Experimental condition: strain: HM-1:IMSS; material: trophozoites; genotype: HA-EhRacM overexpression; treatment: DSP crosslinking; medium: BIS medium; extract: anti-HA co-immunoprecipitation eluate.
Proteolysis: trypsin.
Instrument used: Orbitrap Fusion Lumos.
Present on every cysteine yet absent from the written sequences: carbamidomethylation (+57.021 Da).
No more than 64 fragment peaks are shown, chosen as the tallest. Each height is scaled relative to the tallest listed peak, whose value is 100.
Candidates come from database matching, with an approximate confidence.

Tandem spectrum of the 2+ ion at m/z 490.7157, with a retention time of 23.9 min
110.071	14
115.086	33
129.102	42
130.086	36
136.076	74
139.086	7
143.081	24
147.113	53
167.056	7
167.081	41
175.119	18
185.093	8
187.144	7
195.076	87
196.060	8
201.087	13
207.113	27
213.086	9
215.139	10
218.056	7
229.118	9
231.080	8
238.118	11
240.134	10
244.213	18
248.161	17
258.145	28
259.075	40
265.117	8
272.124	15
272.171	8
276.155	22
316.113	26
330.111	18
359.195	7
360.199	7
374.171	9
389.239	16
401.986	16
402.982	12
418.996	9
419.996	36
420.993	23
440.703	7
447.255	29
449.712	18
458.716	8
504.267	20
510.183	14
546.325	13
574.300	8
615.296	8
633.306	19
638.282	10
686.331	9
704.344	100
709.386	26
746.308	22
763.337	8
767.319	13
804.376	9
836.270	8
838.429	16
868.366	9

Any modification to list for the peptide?
Yes, list oxidation on M2.

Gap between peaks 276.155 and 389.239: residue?
The step is 113.084; leucine or isoleucine (L/I) has residue mass 113.084 and matches it.

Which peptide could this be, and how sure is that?
EM(+15.99)AEDLEK - near certain, 99%

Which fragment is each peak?
147.11 = y1 +K | 276.16 = y2 +E | 389.24 = y3 +L | 504.27 = y4 +D | 633.31 = y5 +E | 704.34 = y6 +A | 129.10 = y1-H2O | 130.09 = y1-NH3 | 258.15 = y2-H2O | 615.30 = y5-H2O | 686.33 = y6-H2O | 213.09 = b2-CH4SO | 259.08 = b2-H2O | 330.11 = b3-H2O | 458.72 = precursor-CH4SO++ | 316.11 = internal AED
Another precursor seems to contribute: AAEYVAQTK, 2+, precursor 490.76. Ions: 143.08 = b2 | 248.16 = y2 | 272.12 = b3 | 447.26 = y4 | 546.33 = y5 | 709.39 = y6 | 838.43 = y7